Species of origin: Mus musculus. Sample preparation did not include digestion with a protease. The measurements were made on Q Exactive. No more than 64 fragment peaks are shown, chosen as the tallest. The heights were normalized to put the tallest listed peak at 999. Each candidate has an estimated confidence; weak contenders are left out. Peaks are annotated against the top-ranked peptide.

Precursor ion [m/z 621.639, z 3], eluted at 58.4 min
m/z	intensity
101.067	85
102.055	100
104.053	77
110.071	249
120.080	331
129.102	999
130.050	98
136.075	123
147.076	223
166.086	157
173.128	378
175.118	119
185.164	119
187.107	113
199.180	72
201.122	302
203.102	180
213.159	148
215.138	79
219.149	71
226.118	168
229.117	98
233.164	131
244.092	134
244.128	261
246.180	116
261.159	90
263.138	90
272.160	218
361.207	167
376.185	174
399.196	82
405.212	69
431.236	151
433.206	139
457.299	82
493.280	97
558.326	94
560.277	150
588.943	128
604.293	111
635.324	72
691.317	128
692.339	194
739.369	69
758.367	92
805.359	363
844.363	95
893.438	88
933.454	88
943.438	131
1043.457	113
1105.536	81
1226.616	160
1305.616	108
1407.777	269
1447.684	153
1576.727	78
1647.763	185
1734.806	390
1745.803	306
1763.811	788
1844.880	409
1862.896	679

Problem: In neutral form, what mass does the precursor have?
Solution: Multiplying (m/z − 1.00728) by 3 gives a neutral mass of 1861.895 Da.

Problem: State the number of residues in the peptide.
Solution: 19 residues in total.

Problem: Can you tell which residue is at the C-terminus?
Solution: Residue: arginine (R).

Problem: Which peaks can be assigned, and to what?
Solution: immonium E at 102.055, immonium M at 104.053, y1 at 175.118, b5 2+ at 244.128, y5 at 431.236, y6 at 560.277, y7 at 691.317, b8 at 758.367, y8 at 805.359, y9 at 933.454, y11 at 1105.536, y13 at 1305.616, y15 at 1447.684, y16 at 1576.727, y17 at 1647.763, y18 at 1734.806, precursor at 1862.896

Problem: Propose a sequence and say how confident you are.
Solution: KSAEAAAEATKNMEAGAGR (0.99)

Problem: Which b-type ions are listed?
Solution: b5 and b8.

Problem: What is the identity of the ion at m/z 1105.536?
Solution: Peak at m/z 1105.536, assigned y11: the last 11 residues (ATKNMEAGAGR), charge 1+.

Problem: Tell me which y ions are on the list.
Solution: y1, y5, y6, y7, y8, y9, y11, y13, y15, y16, y17 and y18.